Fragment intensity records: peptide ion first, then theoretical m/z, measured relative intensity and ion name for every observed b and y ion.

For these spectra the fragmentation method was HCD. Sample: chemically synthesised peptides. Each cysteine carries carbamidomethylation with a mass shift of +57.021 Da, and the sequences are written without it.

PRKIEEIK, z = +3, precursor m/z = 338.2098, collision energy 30
<peaks>
147.11, 100% "y1"
191.63, 29% "b3^2+"
248.17, 28% "b4^2+"
254.16, 52% "b2"
260.20, 72% "y2"
312.70, 25% "b5^2+"
377.22, 68% "b6^2+"
382.26, 76% "b3"
433.76, 26% "b7^2+"
518.28, 43% "y4"
624.38, 29% "b5"
753.43, 61% "b6"
</peaks>

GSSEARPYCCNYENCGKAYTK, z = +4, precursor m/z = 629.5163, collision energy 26
<peaks>
145.06, 17% "b2"
147.11, 4% "y1"
248.16, 7% "y2"
361.14, 1% "b4"
411.22, 3% "y3"
414.21, 2% "y7^2+"
471.23, 8% "y8^2+"
482.26, 7% "y4"
503.21, 3% "y12^3+"
504.71, 3% "b9^2+"
535.75, 11% "y9^2+"
556.56, 4% "y13^3+"
588.27, 4% "b6"
617.28, 19% "y10^2+"
643.26, 6% "y15^3+"
667.38, 6% "y6"
674.30, 19% "y11^2+"
695.30, 18% "y16^3+"
718.98, 87% "y17^3+"
754.32, 21% "y12^2+"
761.99, 48% "y18^3+"
791.00, 100% "y19^3+"
827.41, 3% "y7"
834.33, 6% "y13^2+"
848.39, 1% "b8"
941.45, 8% "y8"
964.39, 6% "y15^2+"
1070.49, 6% "y9"
1233.56, 1% "y10"
</peaks>

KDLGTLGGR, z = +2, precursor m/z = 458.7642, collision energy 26
<peaks>
244.13, 15% "b2"
289.16, 11% "y3"
357.21, 11% "b3"
402.25, 9% "y4"
503.29, 9% "y5"
560.32, 43% "y6"
673.40, 59% "y7"
788.43, 100% "y8"
</peaks>

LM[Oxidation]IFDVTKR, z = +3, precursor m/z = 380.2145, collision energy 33
<peaks>
152.11, 3% "y2^2+"
175.12, 54% "y1"
202.63, 7% "y3^2+"
252.17, 16% "y4^2+"
261.13, 32% "b2"
303.21, 29% "y2"
309.68, 7% "y5^2+"
374.21, 9% "b3"
383.22, 25% "y6^2+"
404.26, 73% "y3"
439.76, 5% "y7^2+"
503.33, 62% "y4"
513.28, 2% "y8^2+"
618.36, 85% "y5"
636.31, 1% "b5"
765.43, 100% "y6"
878.51, 6% "y7"
</peaks>

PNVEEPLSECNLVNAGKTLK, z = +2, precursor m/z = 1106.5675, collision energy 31
<peaks>
147.11, 5% "y1"
212.10, 100% "b2"
260.20, 4% "y2"
311.17, 59% "b3"
361.24, 13% "y3"
440.21, 48% "b4"
489.34, 5% "y4"
546.36, 18% "y5"
569.26, 66% "b5"
617.40, 14% "y6"
666.31, 6% "b6"
717.37, 3% "y13^2+"
731.44, 32% "y7"
779.39, 7% "b7"
822.44, 27% "y15^2+"
830.51, 18% "y8"
866.43, 6% "b8"
886.96, 7% "y16^2+"
943.59, 5% "y9"
951.49, 5% "y17^2+"
976.97, 2% "b18^2+"
995.47, 2% "b9"
1001.02, 7% "y18^2+"
1033.51, 4% "b19^2+"
1057.64, 8% "y10"
1058.04, 4% "y19^2+"
1155.50, 2% "b10"
1217.67, 18% "y11"
1346.71, 14% "y12"
1382.63, 5% "b12"
1433.74, 28% "y13"
1481.69, 3% "b13"
1546.83, 7% "y14"
1595.74, 3% "b14"
1643.88, 93% "y15"
1772.92, 13% "y16"
1901.96, 8% "y17"
</peaks>

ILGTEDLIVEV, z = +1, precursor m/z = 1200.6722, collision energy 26
<peaks>
514.29, 5% "b5"
629.31, 59% "b6"
742.40, 100% "b7"
855.48, 78% "b8"
954.55, 39% "b9"
1083.59, 34% "b10"
</peaks>

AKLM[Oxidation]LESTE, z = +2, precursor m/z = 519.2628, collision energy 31
<peaks>
148.06, 100% "y1"
200.14, 14% "b2"
249.11, 44% "y2"
313.22, 6% "b3"
336.14, 10% "y3"
351.70, 3% "b6^2+"
460.26, 19% "b4"
573.34, 14% "b5"
702.39, 31% "b6"
789.42, 15% "b7"
890.47, 9% "b8"
</peaks>

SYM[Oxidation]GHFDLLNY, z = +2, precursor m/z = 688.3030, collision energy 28
<peaks>
182.08, 35% "y1"
251.10, 8% "b2"
296.12, 53% "y2"
409.21, 3% "y3"
427.66, 7% "b7^2+"
484.20, 10% "b8^2+"
540.74, 7% "b9^2+"
592.22, 10% "b5"
597.77, 6% "b10^2+"
739.29, 8% "b6"
854.31, 31% "b7"
967.40, 100% "b8"
1080.48, 88% "b9"
1125.50, 5% "y9"
1194.52, 25% "b10"
</peaks>

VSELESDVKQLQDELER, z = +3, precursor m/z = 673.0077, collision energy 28
<peaks>
175.12, 9% "y1"
187.11, 28% "b2"
304.16, 4% "y2"
316.15, 23% "b3"
395.19, 2% "y6^2+"
417.25, 6% "y3"
429.23, 10% "b4"
451.73, 3% "y7^2+"
546.29, 12% "y4"
558.28, 8% "b5"
579.81, 18% "y9^2+"
629.34, 27% "y10^2+"
661.32, 26% "y5"
678.85, 2% "b12^2+"
686.86, 14% "y11^2+"
730.37, 75% "y12^2+"
760.34, 4% "b7"
789.37, 23% "y6"
794.89, 96% "y13^2+"
851.44, 86% "y14^2+"
859.40, 4% "b8"
902.46, 16% "y7"
915.96, 78% "y15^2+"
959.47, 100% "y16^2+"
987.50, 3% "b9"
1030.52, 13% "y8"
1115.56, 4% "b10"
1158.61, 8% "y9"
1228.64, 1% "b11"
</peaks>

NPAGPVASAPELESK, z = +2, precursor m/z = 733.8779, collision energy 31
<peaks>
147.11, 4% "y1"
212.10, 100% "b2"
234.14, 16% "y2"
283.14, 50% "b3"
340.16, 39% "b4"
363.19, 23% "y3"
476.27, 15% "y4"
536.28, 11% "b6"
564.30, 20% "y11^2+"
605.31, 5% "y5"
607.32, 14% "b7"
676.86, 51% "y14^2+"
702.37, 91% "y6"
773.40, 26% "y7"
860.44, 61% "y8"
931.47, 70% "y9"
1030.54, 11% "y10"
1127.59, 82% "y11"
1184.62, 100% "y12"
1255.65, 23% "y13"
</peaks>